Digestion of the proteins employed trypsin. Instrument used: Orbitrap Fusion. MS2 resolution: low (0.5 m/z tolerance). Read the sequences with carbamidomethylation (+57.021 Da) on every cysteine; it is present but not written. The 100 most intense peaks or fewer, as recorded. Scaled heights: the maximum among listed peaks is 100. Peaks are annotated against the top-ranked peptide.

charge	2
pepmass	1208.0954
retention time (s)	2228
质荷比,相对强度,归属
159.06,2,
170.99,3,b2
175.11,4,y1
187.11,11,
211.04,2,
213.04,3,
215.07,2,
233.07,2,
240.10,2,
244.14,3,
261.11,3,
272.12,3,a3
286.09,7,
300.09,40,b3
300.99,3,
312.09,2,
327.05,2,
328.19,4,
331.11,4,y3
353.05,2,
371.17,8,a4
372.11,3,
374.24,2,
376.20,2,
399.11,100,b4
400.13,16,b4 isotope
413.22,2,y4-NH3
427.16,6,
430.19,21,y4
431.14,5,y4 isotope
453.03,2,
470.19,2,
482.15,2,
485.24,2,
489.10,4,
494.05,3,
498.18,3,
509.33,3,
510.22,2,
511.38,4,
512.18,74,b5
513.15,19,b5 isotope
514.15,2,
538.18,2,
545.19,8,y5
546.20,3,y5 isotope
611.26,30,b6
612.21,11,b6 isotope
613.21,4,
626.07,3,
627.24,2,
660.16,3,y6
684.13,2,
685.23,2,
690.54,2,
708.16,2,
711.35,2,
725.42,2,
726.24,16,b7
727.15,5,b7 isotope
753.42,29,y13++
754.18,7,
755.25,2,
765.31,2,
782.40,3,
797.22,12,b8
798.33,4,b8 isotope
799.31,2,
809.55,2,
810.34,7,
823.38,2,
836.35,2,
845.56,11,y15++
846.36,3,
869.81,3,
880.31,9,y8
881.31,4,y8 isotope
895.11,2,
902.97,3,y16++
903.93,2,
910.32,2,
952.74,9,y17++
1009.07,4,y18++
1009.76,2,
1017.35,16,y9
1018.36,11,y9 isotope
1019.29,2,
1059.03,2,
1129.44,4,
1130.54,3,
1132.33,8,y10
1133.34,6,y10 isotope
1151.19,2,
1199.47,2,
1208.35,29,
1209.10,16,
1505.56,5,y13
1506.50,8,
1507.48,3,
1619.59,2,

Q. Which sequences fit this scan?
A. (ac)-AGEVIVDALPYIDHGYDDVGVR
Confidence in the match: confident, 99%
Runners-up: none in contention

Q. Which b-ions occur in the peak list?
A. b2, b3, b4, b5, b6, b7 and b8.

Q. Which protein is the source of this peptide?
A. Pre-mRNA-splicing factor SPF27 (BCAS2, Q9VAY6, Drosophila melanogaster), residues 2 to 23.

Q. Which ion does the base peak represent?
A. The ion at m/z 399.11 is b4, corresponding to the first 4 residues (AGEV), charge 1+.